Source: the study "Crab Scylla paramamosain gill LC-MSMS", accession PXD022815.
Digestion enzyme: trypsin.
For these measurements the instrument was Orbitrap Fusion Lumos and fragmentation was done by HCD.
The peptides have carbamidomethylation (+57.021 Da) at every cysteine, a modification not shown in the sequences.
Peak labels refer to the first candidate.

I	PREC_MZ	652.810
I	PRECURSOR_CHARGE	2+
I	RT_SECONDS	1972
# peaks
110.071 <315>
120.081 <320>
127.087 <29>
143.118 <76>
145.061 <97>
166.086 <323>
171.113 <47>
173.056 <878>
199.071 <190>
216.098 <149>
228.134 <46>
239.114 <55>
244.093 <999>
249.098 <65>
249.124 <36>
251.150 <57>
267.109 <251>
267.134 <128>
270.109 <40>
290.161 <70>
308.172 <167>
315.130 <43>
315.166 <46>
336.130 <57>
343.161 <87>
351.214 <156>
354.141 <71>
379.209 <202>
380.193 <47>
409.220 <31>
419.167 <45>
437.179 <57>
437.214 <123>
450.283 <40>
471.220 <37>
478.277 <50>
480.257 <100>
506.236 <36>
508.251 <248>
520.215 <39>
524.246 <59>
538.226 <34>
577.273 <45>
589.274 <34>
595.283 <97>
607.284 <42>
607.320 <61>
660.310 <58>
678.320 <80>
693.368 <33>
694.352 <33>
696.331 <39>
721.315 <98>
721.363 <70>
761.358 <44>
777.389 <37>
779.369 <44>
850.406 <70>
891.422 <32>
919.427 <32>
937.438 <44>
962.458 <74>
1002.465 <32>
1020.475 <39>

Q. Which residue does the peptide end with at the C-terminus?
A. Phenylalanine (F).

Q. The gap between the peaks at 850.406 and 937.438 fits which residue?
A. Gap: 87.032 | Match: serine (S) | Residue mass: 87.032

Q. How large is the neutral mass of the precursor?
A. Take the m/z, subtract 1.00728, multiply what remains by 2, and you get 1303.605 Da.

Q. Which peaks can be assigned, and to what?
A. y1+ +F (166.09), y2+ +T (267.13), y6+ (721.32), y8+ +GL (891.42), y9+ +A (962.46), b2+ +DG (173.06), b3+ +A (244.09), b4+ +V (343.16), b6+ +AG (471.22), b8+ +LH (721.36), b9+ +E (850.41), b10+ +S (937.44), y2-H2O+ (249.12), b10-H2O+ (919.43), b11-H2O+ (1020.48), a2+ (145.06), a3+ (216.10), a4+ (315.17), a8+ (693.37), internal-AV-CO (143.12), internal-AV (171.11), internal-GAV (228.13), internal-HE-CO (239.11), internal-HE-H2O (249.10), internal-LH (251.15), internal-HE (267.11), internal-GLH (308.17), internal-HES-H2O (336.13), internal-HES (354.14), internal-AGLH (379.21), internal-LHE (380.19), internal-GLHE (437.21), imm H (110.07), imm F (120.08)

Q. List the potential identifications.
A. DGAVAGLHESTTF (confidence 99%)

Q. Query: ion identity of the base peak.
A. The peak at m/z 244.093 is assigned to b3+, which represents the first 3 residues (DGA), charge 1+.

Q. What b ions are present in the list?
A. b2, b3, b4, b6, b8, b9 and b10.